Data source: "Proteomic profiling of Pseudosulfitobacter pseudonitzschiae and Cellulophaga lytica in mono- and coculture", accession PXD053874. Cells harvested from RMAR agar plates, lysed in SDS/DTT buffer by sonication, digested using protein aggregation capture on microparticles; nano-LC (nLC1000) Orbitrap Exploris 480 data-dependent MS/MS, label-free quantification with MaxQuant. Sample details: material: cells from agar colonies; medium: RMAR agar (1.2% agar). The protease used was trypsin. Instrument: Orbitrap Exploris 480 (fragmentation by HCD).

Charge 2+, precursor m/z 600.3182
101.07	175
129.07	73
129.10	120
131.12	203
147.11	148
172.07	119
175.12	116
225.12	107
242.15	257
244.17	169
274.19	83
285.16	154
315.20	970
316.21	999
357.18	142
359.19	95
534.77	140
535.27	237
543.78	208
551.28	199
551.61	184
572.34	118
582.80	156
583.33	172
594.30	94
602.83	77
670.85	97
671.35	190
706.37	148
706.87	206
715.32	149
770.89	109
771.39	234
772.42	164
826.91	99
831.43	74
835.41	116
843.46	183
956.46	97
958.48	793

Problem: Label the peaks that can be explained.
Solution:
147.11 → y1 +K
244.17 → y2 +P
315.20 → y3 +A
572.34 → y5 +KE
772.42 → y7 +AE
843.46 → y8 +A
958.48 → y9 +D
543.78 → y10 2+ +Q
242.15 → b2 +LQ
357.18 → b3 +D
956.46 → b9
129.10 → y1-H2O
534.77 → y10-H2O 2+
535.27 → y10-NH3 2+
225.12 → b2-NH3
101.07 → imm(Q)

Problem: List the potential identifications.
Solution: LQDAAEKEAPK (confidence 0.99)

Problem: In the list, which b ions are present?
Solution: b2, b3 and b9.

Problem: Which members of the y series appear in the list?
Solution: y1, y2, y3, y5, y7, y8, y9 and y10.

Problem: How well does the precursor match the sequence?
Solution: The m/z calculates to 600.3170, so the error is +2.1 ppm.

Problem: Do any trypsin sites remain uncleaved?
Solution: 1 found, after K7.